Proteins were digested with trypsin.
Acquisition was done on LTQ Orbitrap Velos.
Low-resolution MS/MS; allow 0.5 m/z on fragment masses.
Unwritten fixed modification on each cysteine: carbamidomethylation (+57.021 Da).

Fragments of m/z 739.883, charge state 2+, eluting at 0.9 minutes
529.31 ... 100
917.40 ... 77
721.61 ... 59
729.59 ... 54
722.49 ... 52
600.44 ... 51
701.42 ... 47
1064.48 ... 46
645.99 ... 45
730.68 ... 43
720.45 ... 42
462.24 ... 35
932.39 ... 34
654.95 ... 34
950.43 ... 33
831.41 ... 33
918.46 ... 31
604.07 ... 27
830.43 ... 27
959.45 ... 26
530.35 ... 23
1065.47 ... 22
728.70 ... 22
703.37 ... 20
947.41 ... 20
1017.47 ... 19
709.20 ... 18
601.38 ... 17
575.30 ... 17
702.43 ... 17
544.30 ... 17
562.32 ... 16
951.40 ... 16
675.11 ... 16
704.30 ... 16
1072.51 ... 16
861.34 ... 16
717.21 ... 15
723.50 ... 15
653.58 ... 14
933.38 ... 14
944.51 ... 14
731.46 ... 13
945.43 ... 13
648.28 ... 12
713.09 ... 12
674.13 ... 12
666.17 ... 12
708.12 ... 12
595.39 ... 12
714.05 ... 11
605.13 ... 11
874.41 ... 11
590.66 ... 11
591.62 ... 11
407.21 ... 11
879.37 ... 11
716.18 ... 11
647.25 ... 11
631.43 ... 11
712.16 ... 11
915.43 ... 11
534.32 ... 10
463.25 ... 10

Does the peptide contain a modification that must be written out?
Yes - methylation on E4.

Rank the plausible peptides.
{"VATE[Methyl]FSETAPATLK": "85%"}

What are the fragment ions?
529.31 -> y5; 600.44 -> y6 +A; 701.42 -> y7 +T; 830.43 -> y8 +E; 917.40 -> y9 +S; 1064.48 -> y10 +F; 654.95 -> y12(2+) +TE[Methyl]; 562.32 -> b5; 879.37 -> b8 +SET; 950.43 -> b9 +A; 544.30 -> b5-H2O; 861.34 -> b8-H2O; 932.39 -> b9-H2O; 534.32 -> a5; 530.35 -> y5 isotope; 601.38 -> y6 isotope; 702.43 -> y7 isotope; 918.46 -> y9 isotope; 933.38 -> b9-H2O isotope; 951.40 -> b9 isotope; 1065.47 -> y10 isotope

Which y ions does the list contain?
y5, y6, y7, y8, y9, y10 and y12.

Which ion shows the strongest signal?
The identity of the m/z 529.31 peak is y5: the last 5 residues (PATLK), charge 1+.